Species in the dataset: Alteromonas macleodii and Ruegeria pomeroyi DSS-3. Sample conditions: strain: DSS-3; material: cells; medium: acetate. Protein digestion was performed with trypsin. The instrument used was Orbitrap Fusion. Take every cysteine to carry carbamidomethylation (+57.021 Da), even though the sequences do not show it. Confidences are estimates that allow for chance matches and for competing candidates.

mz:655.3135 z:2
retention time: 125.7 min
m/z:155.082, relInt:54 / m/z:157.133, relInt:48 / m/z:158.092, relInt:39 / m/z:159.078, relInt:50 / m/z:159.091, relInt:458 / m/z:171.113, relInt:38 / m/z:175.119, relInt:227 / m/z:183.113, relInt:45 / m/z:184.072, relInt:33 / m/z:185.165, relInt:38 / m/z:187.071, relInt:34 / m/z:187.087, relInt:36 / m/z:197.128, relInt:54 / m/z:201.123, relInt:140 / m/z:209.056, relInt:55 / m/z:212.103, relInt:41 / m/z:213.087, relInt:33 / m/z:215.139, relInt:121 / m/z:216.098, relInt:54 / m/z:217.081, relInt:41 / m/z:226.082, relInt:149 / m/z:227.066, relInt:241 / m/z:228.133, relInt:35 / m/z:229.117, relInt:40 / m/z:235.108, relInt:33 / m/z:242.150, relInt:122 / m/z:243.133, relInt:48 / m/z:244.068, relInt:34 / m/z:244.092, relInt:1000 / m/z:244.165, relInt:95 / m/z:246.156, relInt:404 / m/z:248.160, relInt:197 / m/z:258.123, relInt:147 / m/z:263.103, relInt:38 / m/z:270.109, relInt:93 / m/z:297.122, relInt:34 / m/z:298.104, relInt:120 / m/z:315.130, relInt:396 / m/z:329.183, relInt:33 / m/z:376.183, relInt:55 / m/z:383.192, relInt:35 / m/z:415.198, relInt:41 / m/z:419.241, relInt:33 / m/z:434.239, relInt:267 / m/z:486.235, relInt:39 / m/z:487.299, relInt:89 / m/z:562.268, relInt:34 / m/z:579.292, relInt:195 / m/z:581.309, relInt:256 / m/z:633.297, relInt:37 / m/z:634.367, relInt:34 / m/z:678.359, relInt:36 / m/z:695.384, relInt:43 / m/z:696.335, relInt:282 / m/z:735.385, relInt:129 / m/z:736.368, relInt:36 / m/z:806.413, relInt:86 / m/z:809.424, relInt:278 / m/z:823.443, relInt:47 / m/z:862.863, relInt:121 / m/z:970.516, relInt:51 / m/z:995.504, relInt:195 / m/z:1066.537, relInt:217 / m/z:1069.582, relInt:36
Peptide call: DQAWIDFWTK [99%]
Calculated monoisotopic mass: 1308.6139 Da
Matched intensity: 61%
Bonds covered: 7 of 9
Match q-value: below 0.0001
From protein: BNR/Asp-box repeat domain protein (SPO2210, Q5LRB9)
Order not shown by the fragments: D1-Q2, T9-K10
Labelled peaks:
244.092: b2+
159.091: immonium W
315.130: b3+
696.335: y5+
809.424: y6+
434.239: y3+
581.309: y4+
227.066: b2-NH3+
1066.537: y8+
248.160: y2+
995.504: y7+
226.082: b2-H2O+
258.123: internal AW
201.123: internal ID-CO
298.104: b3-NH3+
216.098: a2+
415.198: internal WID
229.117: internal ID
486.235: internal AWID
263.103: internal DF
562.268: internal WIDF
297.122: b3-H2O+
235.108: internal DF-CO